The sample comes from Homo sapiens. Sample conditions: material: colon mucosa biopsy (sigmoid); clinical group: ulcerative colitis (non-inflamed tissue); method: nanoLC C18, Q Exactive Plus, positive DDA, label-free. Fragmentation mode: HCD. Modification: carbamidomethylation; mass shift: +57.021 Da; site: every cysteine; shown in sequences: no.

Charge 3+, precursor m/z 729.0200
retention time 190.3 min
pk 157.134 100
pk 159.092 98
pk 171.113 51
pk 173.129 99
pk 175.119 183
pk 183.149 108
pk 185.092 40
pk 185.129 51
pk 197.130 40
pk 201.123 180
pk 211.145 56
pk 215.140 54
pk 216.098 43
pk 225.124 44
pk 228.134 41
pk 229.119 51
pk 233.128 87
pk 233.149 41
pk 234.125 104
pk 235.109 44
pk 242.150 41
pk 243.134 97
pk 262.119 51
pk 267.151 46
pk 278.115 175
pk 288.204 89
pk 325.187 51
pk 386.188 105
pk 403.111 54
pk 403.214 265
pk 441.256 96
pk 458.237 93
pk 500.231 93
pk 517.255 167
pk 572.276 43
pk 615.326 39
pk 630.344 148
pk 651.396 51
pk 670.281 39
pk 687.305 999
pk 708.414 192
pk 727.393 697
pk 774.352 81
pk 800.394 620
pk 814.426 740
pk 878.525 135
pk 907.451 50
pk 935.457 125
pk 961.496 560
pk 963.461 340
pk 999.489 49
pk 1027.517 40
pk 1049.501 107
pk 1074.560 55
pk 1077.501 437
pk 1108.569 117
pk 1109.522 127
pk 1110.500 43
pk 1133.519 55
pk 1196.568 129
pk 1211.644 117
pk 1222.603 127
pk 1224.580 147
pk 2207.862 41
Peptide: RATENDIYNFFSPLNPMR
Certainty: 0.99
Modifications: none; Calculated monoisotopic mass: 2184.0422 Da; Precursor error: -1.9 ppm; Source protein: Heterogeneous nuclear ribonucleoprotein H2 (HNRNPH2, P55795); Species: Homo sapiens; Precursor neutral mass: 2184.038 Da
Identified fragments:
m/z 175.119: y1+
m/z 183.149: internal-PL-CO
m/z 185.092: internal-SP
m/z 201.123: internal-DI-CO
m/z 211.145: internal-PL
m/z 228.134: internal-LN
m/z 229.119: internal-DI
m/z 234.125: internal-NF-CO
m/z 235.109: internal-FS
m/z 262.119: internal-NF
m/z 278.115: internal-YN
m/z 325.187: internal-PLN
m/z 386.188: y3-NH3+
m/z 403.214: y3+
m/z 458.237: b4+
m/z 500.231: y4-NH3+
m/z 517.255: y4+
m/z 572.276: b5+
m/z 630.344: y5+
m/z 670.281: b6-NH3+
m/z 687.305: b6+
m/z 727.393: y6+
m/z 800.394: b7+
m/z 814.426: y7+
m/z 935.457: a8+
m/z 961.496: y8+
m/z 963.461: b8+
m/z 1049.501: a9+
m/z 1077.501: b9+
m/z 1108.569: y9+
m/z 1196.568: a10+
m/z 1222.603: y10+
m/z 1224.580: b10+